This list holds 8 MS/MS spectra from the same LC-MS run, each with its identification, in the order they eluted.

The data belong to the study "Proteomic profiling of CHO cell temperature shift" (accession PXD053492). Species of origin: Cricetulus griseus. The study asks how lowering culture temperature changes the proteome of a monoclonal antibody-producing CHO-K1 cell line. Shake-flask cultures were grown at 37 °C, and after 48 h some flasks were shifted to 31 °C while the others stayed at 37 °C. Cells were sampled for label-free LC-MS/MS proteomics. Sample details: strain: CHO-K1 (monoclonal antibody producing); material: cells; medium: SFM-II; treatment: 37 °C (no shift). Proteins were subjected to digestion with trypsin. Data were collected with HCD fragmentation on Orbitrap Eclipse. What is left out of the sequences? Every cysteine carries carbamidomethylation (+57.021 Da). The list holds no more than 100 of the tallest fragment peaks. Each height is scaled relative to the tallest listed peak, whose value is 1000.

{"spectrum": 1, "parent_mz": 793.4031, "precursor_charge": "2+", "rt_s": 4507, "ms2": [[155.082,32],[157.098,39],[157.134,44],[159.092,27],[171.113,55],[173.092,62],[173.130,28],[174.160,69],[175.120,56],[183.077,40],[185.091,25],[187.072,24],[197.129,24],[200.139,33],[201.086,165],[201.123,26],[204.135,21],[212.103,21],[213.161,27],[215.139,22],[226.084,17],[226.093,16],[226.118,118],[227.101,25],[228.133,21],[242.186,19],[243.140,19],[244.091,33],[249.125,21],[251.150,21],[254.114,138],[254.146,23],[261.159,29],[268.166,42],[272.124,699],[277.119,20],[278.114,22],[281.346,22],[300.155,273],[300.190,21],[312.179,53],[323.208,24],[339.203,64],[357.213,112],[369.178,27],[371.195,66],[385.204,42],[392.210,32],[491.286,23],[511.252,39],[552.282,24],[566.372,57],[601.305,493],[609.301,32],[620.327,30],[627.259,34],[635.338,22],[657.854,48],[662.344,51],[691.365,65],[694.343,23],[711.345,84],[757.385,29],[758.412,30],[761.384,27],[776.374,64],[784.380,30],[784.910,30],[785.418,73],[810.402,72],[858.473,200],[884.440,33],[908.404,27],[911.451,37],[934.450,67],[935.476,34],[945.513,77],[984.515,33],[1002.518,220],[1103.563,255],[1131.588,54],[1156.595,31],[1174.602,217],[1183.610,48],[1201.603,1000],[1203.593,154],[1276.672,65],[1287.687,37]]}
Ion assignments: y2 = 204.135, y4 = 392.210, y5 = 491.286, y6 = 620.327, y7 = 691.365, y9 = 934.450, y12 = 1201.603, y12^2 = 601.305, y13^2 = 657.854, b2 = 201.086, b3 = 272.124, b4 = 385.204, y12-H2O = 1183.610, b2-H2O = 183.077, b3-H2O = 254.114, a2 = 173.092, a4 = 357.213, internal-PG = 155.082, internal-GL = 171.113, internal-VT-CO = 173.130, internal-LN-CO = 200.139, internal-VT = 201.123, internal-NE-H2O = 226.084, internal-LN = 228.133, internal-NE = 244.091, internal-IPG = 268.166, internal-AEV = 300.155, internal-AIPG = 339.203, internal-PGLNE = 511.252
Rank 1: EAAIPGLNEAEVTSGK
P(correct): 99%
Chemical formula: C67H112N18O26; Calculated mass: 1584.7995 Da; Precursor error: -5.0 ppm; Cleavages seen: 9 of 15; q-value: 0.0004

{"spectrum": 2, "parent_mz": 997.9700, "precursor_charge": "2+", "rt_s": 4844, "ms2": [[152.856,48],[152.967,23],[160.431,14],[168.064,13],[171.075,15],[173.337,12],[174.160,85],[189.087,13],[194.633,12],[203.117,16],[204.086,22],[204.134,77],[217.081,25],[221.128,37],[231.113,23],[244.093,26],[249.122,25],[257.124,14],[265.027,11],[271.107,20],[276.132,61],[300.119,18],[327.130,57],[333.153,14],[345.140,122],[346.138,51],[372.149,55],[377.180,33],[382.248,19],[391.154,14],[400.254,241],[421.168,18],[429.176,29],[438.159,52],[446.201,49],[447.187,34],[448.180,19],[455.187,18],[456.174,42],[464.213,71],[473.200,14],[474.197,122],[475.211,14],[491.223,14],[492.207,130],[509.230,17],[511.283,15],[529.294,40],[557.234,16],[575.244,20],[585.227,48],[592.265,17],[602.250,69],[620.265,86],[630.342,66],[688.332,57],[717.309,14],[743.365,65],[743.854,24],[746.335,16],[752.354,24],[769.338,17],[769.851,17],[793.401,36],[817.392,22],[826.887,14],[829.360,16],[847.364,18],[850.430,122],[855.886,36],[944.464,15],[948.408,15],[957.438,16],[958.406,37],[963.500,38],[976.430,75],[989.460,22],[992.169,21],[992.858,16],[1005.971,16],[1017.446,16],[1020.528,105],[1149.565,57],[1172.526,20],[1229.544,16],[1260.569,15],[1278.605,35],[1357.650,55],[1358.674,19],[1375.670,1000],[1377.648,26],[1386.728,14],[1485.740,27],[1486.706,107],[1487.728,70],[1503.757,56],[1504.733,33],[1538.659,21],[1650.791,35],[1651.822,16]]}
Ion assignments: y2 = 204.134, y4 = 400.254, y5 = 529.294, y6 = 630.342, y7 = 793.401, y8 = 850.430, y9 = 963.500, y10 = 1020.528, y11 = 1149.565, y12 = 1278.605, y13 = 1375.670, y13^2 = 688.332, y14 = 1503.757, y14^2 = 752.354, y15 = 1650.791, b3 = 244.093, b4 = 345.140, b5 = 492.207, b6 = 620.265, b7 = 717.309, y5-H2O = 511.283, y13-H2O = 1357.650, y13-NH3 = 1358.674, y14-H2O = 1485.740, y14-NH3 = 1486.706, y14-H2O^2 = 743.365, y14-NH3^2 = 743.854, y15-NH3^2 = 817.392, b4-H2O = 327.130, b5-H2O = 474.197, b6-H2O = 602.250, a5 = 464.213, a6 = 592.265, prec-NH3^2 = 989.460, internal-DT-CO = 189.087, internal-DT = 217.081, internal-TF-CO = 221.128, internal-TF-H2O = 231.113, internal-TF = 249.122, internal-FQ = 276.132, internal-TFQ = 377.180
Rank 1: GADTFQPEEGLGYTEPVGK
P(correct): 99%
Chemical formula: C88H131N21O32; Calculated mass: 1993.9269 Da; Precursor error: -0.7 ppm; Cleavages seen: 14 of 18; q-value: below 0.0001

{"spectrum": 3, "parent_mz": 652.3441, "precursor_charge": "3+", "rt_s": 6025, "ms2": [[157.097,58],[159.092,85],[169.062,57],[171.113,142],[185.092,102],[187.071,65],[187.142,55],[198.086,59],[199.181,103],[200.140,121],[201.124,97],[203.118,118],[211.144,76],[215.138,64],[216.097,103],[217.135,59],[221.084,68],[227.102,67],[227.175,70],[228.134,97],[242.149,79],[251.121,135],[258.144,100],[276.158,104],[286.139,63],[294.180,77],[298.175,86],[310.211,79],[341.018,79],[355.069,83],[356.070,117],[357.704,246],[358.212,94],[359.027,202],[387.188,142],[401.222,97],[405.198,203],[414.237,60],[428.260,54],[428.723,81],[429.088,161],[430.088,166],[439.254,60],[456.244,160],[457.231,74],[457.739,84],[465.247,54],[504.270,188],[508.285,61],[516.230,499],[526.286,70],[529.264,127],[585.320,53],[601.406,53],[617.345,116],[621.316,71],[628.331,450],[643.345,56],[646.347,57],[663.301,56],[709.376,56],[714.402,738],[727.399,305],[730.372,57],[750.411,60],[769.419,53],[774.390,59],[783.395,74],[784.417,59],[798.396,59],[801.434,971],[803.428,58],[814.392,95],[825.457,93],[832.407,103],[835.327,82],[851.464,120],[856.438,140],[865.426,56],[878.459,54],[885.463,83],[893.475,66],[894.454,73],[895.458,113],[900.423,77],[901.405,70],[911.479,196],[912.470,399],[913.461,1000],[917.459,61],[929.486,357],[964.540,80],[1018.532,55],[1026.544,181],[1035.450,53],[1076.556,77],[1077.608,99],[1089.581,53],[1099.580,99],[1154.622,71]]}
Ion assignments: y2 = 276.158, y3 = 405.198, y4 = 504.270, y5 = 617.345, y6 = 714.402, y6^2 = 357.704, y7 = 801.434, y7^2 = 401.222, y8 = 929.486, y8^2 = 465.247, y10 = 1099.580, b3 = 286.139, b4 = 414.237, b5 = 529.264, b6 = 628.331, b7 = 727.399, b8 = 856.438, b8^2 = 428.723, b9 = 913.461, b9^2 = 457.231, b10 = 1026.544, b11 = 1154.622, b12^2 = 621.316, y3-H2O = 387.188, y7-NH3 = 784.417, y8-H2O = 911.479, y8-NH3 = 912.470, y8-H2O^2 = 456.244, b7-H2O = 709.376, b9-H2O = 895.458, a3 = 258.144, a9 = 885.463, prec-H2O^3 = 646.347, internal-SP-CO = 157.097, internal-EG-H2O = 169.062, internal-GL = 171.113, internal-SP = 185.092, internal-EG = 187.071, internal-QS-H2O = 198.086, internal-PL = 211.144, internal-QS = 216.097, internal-LQ = 242.149, internal-SPL = 298.175, internal-PLV = 310.211, internal-PLVE = 439.254
Rank 1: DGLKDVVEGLQSPLVEEK
P(correct): 98%
Chemical formula: C85H143N21O31; Calculated mass: 1954.0259 Da; Precursor error: -7.9 ppm; Cleavages seen: 14 of 17; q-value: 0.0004

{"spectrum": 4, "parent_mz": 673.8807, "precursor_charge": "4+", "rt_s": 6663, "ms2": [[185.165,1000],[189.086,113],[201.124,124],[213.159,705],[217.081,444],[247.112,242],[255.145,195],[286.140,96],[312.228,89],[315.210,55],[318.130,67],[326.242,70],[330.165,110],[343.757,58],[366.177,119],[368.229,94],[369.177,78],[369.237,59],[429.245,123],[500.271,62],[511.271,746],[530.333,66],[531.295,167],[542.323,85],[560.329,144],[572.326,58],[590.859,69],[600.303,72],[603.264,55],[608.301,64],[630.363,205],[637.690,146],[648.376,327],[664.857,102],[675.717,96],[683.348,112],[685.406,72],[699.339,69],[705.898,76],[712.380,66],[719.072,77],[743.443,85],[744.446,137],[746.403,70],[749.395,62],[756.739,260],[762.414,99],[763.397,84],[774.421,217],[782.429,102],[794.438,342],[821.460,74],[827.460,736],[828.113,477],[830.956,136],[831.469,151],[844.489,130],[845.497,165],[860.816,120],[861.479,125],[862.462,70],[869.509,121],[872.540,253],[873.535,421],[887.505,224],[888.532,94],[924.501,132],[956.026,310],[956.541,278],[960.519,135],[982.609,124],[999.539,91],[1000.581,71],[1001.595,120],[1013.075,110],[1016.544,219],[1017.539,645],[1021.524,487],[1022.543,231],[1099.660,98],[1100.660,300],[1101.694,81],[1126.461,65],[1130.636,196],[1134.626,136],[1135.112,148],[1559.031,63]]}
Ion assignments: y11^2 = 590.859, y12^2 = 648.376, y13^2 = 705.898, y14^2 = 774.421, y15^2 = 830.956, y16^2 = 887.505, y17^2 = 956.026, y17^3 = 637.690, y20^2 = 1134.626, y20^3 = 756.739, y21^3 = 794.438, y22^3 = 827.460, b2 = 213.159, b3 = 312.228, a2 = 185.165, internal-LHD = 366.177
Rank 1: LVVLDEIHLLHDDRGPVLEALVAR
P(correct): 90%
Chemical formula: C121H202N34O35; Calculated mass: 2691.5072 Da; Precursor error: -5.0 ppm; Cleavages seen: 10 of 23; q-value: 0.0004
Likely also present: TDIGDTIVYLVH (2+), giving b2 = 217.081, y2 = 255.145, b3 = 330.165, y3 = 368.229, y4 = 531.295, b6 = 603.264, y5 = 630.363, y6 = 743.443, y7 = 844.489, y9 = 1016.544

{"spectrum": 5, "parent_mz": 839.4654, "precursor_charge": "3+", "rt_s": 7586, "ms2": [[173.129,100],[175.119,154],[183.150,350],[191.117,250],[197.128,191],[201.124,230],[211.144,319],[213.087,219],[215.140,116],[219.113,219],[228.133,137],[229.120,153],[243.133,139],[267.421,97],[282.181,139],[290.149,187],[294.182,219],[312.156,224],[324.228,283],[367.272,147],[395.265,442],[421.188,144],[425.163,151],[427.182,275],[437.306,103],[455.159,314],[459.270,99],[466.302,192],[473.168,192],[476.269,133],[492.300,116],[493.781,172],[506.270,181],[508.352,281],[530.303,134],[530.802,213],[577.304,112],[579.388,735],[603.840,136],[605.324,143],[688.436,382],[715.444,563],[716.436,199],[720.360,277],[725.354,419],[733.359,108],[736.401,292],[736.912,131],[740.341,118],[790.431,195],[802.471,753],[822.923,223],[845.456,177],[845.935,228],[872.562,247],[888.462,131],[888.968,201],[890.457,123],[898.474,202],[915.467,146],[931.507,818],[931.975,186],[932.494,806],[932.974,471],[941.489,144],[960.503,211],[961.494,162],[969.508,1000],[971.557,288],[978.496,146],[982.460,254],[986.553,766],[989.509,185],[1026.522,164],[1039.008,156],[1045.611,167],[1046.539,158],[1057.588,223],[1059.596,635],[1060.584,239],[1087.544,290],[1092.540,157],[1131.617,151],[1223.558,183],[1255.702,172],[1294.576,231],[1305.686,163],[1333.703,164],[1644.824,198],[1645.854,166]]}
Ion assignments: y7 = 715.444, y8 = 802.471, y9 = 931.507, y11 = 1131.617, y13 = 1333.703, y16 = 1644.824, y16^2 = 822.923, y19^2 = 969.508, b3 = 282.181, b4 = 395.265, b5 = 508.352, b6 = 579.388, b9 = 872.562, y19-H2O^2 = 960.503, a4 = 367.272, internal-PPV = 294.182, internal-VPD = 312.156, internal-PLL = 324.228, internal-PDVD = 427.182
Rank 1: LAPLLAPPVPDVDSSLESPTGSLLK
P(correct): 90%
Chemical formula: C114H190N26O37; Calculated mass: 2515.3785 Da; Precursor error: -1.6 ppm; Cleavages seen: 10 of 24; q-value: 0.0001

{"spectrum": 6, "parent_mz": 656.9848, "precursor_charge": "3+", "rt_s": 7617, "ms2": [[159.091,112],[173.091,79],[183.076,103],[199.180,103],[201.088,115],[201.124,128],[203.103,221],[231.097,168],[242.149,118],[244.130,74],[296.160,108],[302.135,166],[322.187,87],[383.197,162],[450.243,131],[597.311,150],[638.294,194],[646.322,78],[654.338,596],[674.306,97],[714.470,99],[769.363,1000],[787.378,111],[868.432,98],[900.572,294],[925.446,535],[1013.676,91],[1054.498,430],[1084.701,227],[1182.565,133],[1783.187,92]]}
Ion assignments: y2 = 322.187, y3 = 450.243, y4 = 597.311, y5 = 654.338, y6 = 769.363, y7 = 868.432, y8 = 925.446, y9 = 1054.498, y10 = 1182.565, b2 = 201.088, b6 = 674.306, b2-H2O = 183.076, b3-H2O = 296.160, b4-H2O = 383.197, a2 = 173.091, a6 = 646.322, internal-LS = 201.124, internal-LQ = 242.149, Imm-W = 159.091
Rank 1: EALSSWLQEGVDGFQFR
P(correct): 99%
Chemical formula: C89H129N23O28; Calculated mass: 1967.9377 Da; Precursor error: -2.6 ppm; Cleavages seen: 11 of 16; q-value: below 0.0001

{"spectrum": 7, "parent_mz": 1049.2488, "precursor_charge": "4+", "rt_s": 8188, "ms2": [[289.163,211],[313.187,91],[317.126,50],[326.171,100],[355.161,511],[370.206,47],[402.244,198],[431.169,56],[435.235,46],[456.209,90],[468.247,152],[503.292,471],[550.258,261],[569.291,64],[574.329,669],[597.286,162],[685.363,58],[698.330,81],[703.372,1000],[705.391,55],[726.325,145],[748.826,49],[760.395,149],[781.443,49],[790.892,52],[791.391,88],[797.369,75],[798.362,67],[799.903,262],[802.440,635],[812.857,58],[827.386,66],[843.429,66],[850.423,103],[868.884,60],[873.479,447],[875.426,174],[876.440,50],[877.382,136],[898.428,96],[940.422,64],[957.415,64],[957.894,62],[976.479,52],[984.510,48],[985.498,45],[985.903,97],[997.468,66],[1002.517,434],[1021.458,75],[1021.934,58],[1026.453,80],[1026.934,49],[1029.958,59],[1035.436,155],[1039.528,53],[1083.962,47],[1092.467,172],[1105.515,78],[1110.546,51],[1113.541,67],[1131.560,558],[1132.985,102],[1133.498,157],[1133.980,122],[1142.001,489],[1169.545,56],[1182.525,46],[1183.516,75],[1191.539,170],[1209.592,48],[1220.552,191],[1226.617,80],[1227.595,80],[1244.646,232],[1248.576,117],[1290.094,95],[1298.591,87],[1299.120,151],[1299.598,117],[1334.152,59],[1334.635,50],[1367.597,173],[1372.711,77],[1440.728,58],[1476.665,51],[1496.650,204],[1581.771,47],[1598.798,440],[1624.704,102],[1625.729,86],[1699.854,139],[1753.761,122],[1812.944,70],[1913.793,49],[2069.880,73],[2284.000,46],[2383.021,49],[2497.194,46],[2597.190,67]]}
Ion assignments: y2 = 289.163, y3 = 402.244, y4 = 503.292, y5 = 574.329, y6 = 703.372, y7 = 802.440, y8 = 873.479, y9 = 1002.517, y10 = 1131.560, y11 = 1244.646, y12 = 1372.711, y14 = 1598.798, y14^2 = 799.903, y15 = 1699.854, y15^2 = 850.423, y16 = 1812.944, b4 = 435.235, b5 = 550.258, b7 = 760.395, b8 = 875.426, b9 = 976.479, b10 = 1105.515, b11 = 1220.552, b12 = 1367.597, b13 = 1496.650, b13^2 = 748.826, b14 = 1624.704, b14^2 = 812.857, b15 = 1753.761, b15^2 = 877.382, b16 = 1913.793, b16^2 = 957.415, b17^2 = 985.903, b18 = 2069.880, b18^2 = 1035.436, b19^2 = 1092.467, b20^2 = 1142.001, b21^2 = 1191.539, b23^2 = 1298.591, y6-H2O = 685.363, y9-H2O = 984.510, y9-NH3 = 985.498, y10-H2O = 1113.541, y11-H2O = 1226.617, y14-NH3 = 1581.771, y14-H2O^2 = 790.892, y14-NH3^2 = 791.391, b15-NH3^2 = 868.884, b18-H2O^2 = 1026.453, b18-NH3^2 = 1026.934, b19-NH3^2 = 1083.962, b20-H2O^2 = 1132.985, b20-NH3^2 = 1133.498, b21-H2O^2 = 1182.525, b23-NH3^2 = 1290.094, internal-VNV = 313.187, internal-CGV = 317.126, internal-PLD = 326.171, internal-PEQ = 355.161, internal-GVNV = 370.206, internal-CGVN = 431.169, internal-TPEQ = 456.209, internal-PEQI = 468.247, internal-PEQIE = 597.286, internal-PEQIEE = 726.325
Rank 1: SHPLDPIDTEDFEQECGVNVVLTPEQIEEAVEATINR
P(correct): 99%
Chemical formula: C179H281N47O67S; Calculated mass: 4192.9747 Da; Precursor error: -2.0 ppm; Cleavages seen: 30 of 36; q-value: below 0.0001

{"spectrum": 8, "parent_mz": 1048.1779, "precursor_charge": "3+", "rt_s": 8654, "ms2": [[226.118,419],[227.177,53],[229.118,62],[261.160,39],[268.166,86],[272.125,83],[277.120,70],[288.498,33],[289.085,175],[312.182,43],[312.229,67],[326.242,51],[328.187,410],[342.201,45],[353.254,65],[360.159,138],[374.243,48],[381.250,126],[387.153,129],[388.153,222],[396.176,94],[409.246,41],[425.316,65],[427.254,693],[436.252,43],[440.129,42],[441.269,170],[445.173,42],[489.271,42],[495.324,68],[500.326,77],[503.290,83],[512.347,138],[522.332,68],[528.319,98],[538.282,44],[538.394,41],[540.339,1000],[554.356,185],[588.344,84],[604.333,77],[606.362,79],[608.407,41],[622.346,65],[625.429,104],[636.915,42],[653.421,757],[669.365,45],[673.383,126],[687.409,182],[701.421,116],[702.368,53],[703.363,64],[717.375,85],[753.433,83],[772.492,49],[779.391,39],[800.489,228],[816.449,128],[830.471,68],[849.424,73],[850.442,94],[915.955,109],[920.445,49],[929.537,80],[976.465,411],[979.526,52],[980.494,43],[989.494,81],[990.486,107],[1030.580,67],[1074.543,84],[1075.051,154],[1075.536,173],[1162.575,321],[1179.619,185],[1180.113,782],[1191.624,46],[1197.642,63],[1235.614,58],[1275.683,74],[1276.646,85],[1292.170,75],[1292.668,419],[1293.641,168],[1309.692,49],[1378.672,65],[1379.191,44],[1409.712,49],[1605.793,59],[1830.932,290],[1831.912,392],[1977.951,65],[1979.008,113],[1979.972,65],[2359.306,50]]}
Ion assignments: y2 = 312.182, y5 = 673.383, y8 = 976.465, y9 = 1075.536, y9^2 = 538.282, y10 = 1162.575, y16 = 1830.932, y16^2 = 915.955, y17 = 1977.951, y17^2 = 989.494, y19^2 = 1074.543, y21^2 = 1179.619, y23^2 = 1292.170, b2 = 289.085, b3 = 388.153, b4 = 445.173, y5-H2O^2 = 328.187, y17-H2O^2 = 980.494, a3 = 360.159, internal-PLG = 268.166, internal-DVG = 272.125, internal-PLGL = 381.250, internal-DVGD = 387.153, internal-PLGLF = 528.319, internal-PQPLGL = 606.362, y19^2 M+1 = 1075.051
Rank 1: [+42.0106]-MDVGDPQPLGLFPESELISVGMDTFIHR
P(correct): 90%
Chemical formula: C140H216N34O44S2; Calculated mass: 3141.5151 Da; Precursor error: -1.0 ppm; Cleavages seen: 13 of 27; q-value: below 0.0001